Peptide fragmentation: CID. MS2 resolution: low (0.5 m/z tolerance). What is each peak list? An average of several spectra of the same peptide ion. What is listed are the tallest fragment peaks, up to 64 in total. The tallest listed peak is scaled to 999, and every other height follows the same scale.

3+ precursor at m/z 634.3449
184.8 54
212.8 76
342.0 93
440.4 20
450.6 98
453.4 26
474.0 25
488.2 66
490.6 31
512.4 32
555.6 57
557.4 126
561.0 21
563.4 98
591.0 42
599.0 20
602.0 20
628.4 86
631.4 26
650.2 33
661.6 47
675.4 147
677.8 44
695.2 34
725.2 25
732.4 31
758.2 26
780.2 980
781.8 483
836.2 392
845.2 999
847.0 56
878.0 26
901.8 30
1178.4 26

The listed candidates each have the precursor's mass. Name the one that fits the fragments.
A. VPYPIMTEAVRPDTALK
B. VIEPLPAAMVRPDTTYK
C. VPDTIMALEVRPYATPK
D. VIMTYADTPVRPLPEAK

B, peptide VIEPLPAAMVRPDTTYK.

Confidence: very high
Matched peaks:
y_9 2+	555.6
y_12 2+	675.4
y_12 3+	450.6
y_13 3+	488.2
y_14 2+	780.2
y_15 2+	845.2
y_15 3+	563.4
b_3	342.0
b_13 2+	695.2
b_16 2+	878.0
y_15-H2O 2+ or y_15-NH3 2+	836.2
p-H2O 3+	628.4